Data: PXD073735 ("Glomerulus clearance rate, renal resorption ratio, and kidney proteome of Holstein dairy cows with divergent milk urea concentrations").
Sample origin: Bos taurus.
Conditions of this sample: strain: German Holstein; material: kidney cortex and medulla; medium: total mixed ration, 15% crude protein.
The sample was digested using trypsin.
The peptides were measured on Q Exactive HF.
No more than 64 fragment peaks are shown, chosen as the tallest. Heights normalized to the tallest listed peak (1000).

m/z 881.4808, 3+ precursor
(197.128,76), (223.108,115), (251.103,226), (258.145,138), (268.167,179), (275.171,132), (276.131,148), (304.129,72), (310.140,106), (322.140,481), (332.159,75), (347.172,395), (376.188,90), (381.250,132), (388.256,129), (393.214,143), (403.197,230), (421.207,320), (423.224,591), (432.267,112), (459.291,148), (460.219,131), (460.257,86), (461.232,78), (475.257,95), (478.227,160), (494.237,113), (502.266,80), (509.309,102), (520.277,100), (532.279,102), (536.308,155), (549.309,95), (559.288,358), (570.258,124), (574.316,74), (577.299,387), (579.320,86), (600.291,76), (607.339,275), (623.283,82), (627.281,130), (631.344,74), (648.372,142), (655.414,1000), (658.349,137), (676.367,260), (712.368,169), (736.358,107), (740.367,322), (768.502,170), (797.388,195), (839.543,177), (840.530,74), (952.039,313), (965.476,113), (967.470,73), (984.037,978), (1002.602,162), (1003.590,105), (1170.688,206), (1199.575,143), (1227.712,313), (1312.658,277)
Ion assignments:
ion	m/z
y2 +QK	275.17
y3 +L	388.26
y4 +A	459.29
y6 +PV	655.41
y7 +I	768.50
y8 +A	839.54
y9 +Y	1002.60
y11 +PA	1170.69
y12 +G	1227.71
y19 2+	984.04
b2 +SY	251.10
b3 +A	322.14
b4 +V	421.21
b5 +V	520.28
b6 +G	577.30
b7 +V	676.37
y2-NH3	258.15
y19-CH4SO 2+	952.04
b3-H2O	304.13
b4-H2O	403.20
b5-H2O	502.27
b6-H2O	559.29
a2	223.11
a4	393.21
a7	648.37
int(VP)	197.13
int(IGP)	268.17
int(PPD)	310.14
int(PAY)	332.16
int(AIPV)	381.25
int(PPDI)	423.22
int(PVALQ)	509.31
int(PPDIM[+15.9949])	570.26
int(PPDIM[+15.9949]G)	627.28
Best hit: SYAVVGVPPDIM[+15.9949]GIGPAYAIPVALQK [99%]
Modified residues: oxidation on M12
Molecular formula: C123H196N28O34S
Error: +0.6 ppm
Explained intensity: 67%